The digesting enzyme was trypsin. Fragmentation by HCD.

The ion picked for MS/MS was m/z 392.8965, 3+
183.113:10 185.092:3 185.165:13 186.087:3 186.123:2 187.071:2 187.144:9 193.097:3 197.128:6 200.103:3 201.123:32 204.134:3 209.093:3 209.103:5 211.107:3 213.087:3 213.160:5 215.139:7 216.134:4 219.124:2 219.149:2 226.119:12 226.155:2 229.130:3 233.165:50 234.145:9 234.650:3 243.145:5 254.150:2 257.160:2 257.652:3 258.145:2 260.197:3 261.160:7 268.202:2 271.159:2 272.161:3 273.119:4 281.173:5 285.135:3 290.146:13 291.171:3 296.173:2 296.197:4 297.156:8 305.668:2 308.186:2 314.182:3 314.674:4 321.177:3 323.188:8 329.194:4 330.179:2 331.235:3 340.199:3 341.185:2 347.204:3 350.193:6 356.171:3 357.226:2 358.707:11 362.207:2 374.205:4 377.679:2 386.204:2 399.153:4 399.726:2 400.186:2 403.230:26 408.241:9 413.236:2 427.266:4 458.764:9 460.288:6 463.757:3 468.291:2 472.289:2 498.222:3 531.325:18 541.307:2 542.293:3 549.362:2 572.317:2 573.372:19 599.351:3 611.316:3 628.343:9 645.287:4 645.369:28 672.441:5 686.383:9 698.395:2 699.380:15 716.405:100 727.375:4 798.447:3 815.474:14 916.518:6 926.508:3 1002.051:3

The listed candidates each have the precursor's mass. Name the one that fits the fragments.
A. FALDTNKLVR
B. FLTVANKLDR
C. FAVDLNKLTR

B = FLTVANKLDR. b and y ions matched: 0 for A, 13 for B and 0 for C.

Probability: 99%
Peak identities:
ion	m/z
y2 +DR	290.146
y3 +L	403.230
y4 +K	531.325
y5 +N	645.369
y5(2+)	323.188
y6 +A	716.405
y6(2+)	358.707
y7 +V	815.474
y7(2+)	408.241
y8 +T	916.518
y8(2+)	458.764
b2 +FL	261.160
b3 +T	362.207
y2-NH3	273.119
y3-NH3	386.204
y4-H2O(2+)	257.160
y4-NH3(2+)	257.652
y5-H2O(2+)	314.182
y5-NH3(2+)	314.674
y6-H2O	698.395
y6-NH3	699.380
y6-NH3(2+)	350.193
y7-NH3	798.447
y7-NH3(2+)	399.726
b6-H2O	628.343
a2	233.165
int(TV-H2O)	183.113
int(AN)	186.087
int(LT-CO)	187.144
int(LT-H2O)	197.128
int(TV)	201.123
int(LT)	215.139
int(NK)	243.145
int(TVA-H2O)	254.150
int(TVA)	272.161
int(ANKL)	427.266
Likely interfering peptide: IVLITAR/2 at m/z 393.27, with b2 213.160, y3 347.204, y4 460.288, y5 573.372, y6 672.441